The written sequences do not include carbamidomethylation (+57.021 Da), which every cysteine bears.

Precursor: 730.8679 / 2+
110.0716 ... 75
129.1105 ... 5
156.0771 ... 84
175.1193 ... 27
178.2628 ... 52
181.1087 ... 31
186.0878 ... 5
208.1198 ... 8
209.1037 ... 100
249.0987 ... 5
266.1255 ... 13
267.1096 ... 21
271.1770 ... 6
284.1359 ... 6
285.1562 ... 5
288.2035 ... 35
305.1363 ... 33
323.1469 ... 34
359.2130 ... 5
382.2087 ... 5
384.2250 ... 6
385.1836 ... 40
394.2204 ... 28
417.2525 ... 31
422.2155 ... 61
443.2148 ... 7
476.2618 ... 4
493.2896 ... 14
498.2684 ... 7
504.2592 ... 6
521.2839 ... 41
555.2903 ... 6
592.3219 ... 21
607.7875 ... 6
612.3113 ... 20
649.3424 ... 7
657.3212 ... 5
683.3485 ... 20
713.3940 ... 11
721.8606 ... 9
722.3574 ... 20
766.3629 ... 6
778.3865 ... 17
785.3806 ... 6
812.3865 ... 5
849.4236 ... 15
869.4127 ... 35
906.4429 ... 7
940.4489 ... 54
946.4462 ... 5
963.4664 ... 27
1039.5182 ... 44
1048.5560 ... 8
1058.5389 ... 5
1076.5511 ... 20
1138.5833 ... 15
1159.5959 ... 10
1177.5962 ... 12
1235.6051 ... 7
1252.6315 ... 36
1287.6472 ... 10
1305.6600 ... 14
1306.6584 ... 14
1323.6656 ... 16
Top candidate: HANVVAGEAGGITQH
How sure: 0.99
Elemental formula: C61H97N21O21 | Monoisotopic mass: 1459.7168 Da | Error: +3.0 ppm | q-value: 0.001 | Specificity: one end was not made by the enzyme
Interpreted peaks:
* 110.0716 = imm(H)
* 156.0771 = y1
* 181.1087 = a2
* 186.0878 = internal-AN
* 209.1037 = b2
* 266.1255 = y2-H2O
* 267.1096 = y2-NH3
* 284.1359 = y2
* 285.1562 = internal-ANV
* 305.1363 = b3-H2O
* 323.1469 = b3
* 384.2250 = internal-ANVV
* 385.1836 = y3
* 394.2204 = a4
* 422.2155 = b4
* 493.2896 = a5
* 498.2684 = y4
* 504.2592 = b5-NH3
* 521.2839 = b5
* 555.2903 = y5
* 592.3219 = b6
* 612.3113 = y6
* 649.3424 = b7
* 683.3485 = y7
* 721.8606 = parent-H2O(2+)
* 722.3574 = parent-NH3(2+)
* 778.3865 = b8
* 812.3865 = y8
* 849.4236 = b9
* 869.4127 = y9
* 906.4429 = b10
* 940.4489 = y10
* 946.4462 = b11-NH3
* 963.4664 = b11
* 1039.5182 = y11
* 1048.5560 = a12
* 1058.5389 = b12-H2O
* 1076.5511 = b12
* 1138.5833 = y12
* 1159.5959 = b13-H2O
* 1177.5962 = b13
* 1235.6051 = y13-NH3
* 1252.6315 = y13
* 1287.6472 = b14-H2O
* 1305.6600 = b14
* 1306.6584 = b14+i
* 1323.6656 = y14

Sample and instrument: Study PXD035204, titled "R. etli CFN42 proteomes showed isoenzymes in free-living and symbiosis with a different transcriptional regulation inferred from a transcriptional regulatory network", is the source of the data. This one is from Rhizobium etli CFN 42. Experimental condition: strain: CFN42; material: free-living cells; setting: free-living culture; time: 6 h growth; medium: minimal medium with ammonium chloride and succinate. The protein sample was treated with trypsin for digestion. Fragmentation was carried out by HCD, with LTQ as the instrument.